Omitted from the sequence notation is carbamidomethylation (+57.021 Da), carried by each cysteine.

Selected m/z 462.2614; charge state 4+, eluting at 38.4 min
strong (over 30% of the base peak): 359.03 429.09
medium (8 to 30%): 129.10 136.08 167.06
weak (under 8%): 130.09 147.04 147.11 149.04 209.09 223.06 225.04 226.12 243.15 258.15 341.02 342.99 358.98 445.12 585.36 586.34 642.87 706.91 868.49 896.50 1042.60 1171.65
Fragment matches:
147.11 → y1
585.36 → y5
1042.60 → y9
1171.65 → y10
642.87 → y11++
129.10 → y1-H2O
130.09 → y1-NH3
258.15 → y2-H2O
136.08 → immonium Y
Candidate: YGVNKLEGMLRPLVEK
How sure: highly likely
Molecular formula: C83H140N22O23S | Share of listed intensity explained: 24% | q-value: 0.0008 | Measured neutral mass: 1845.016 Da

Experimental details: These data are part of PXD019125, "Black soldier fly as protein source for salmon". Sample species: Salmo salar. The study tested how diets with graded levels of black soldier fly larvae meal or paste, replacing part of the protein of a fishmeal and plant protein control diet, affect gut health, immune response and the skin mucus proteome of pre-smolt Atlantic salmon. Seven diets (two controls, three larvae meal levels, two larvae paste levels) were fed to triplicate tanks for seven weeks, and skin mucus from three fish per diet was analysed by label-free proteomics. Conditions of this sample: material: skin mucus; time: 7 weeks of feeding. Proteins were digested with trypsin. Instrument: Q Exactive; fragmentation: HCD.